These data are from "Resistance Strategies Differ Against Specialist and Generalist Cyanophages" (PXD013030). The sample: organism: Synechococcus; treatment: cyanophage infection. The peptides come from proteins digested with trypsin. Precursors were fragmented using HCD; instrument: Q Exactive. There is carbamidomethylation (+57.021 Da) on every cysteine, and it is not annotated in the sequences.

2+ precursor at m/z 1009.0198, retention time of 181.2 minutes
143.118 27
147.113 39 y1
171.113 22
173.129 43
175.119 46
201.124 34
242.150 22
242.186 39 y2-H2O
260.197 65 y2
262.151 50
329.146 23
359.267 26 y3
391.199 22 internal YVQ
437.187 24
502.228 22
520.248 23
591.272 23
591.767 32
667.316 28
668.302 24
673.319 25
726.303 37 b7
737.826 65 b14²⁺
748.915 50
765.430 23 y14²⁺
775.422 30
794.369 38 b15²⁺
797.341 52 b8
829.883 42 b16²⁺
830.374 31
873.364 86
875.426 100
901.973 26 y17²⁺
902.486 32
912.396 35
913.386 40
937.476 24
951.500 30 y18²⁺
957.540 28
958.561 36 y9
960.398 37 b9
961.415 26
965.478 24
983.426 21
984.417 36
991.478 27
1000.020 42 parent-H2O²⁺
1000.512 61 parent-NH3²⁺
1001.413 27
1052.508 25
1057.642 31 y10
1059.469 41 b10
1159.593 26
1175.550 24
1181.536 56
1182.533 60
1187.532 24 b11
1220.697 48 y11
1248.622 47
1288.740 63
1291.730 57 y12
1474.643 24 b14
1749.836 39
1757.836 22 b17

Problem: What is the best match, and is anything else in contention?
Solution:
  DVGSETHAYVQSAELAVLK, probability 99%

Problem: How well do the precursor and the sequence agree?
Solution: Using the theoretical m/z of 1009.0155, one obtains an error of +4.3 ppm.

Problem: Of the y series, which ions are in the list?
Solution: y1, y2, y3, y9, y10, y11, y12, y14, y17 and y18.

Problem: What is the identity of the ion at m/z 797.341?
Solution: m/z 797.341 represents b8, namely the first 8 residues (DVGSETHA), charge 1+.

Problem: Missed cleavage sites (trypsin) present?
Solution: No, none.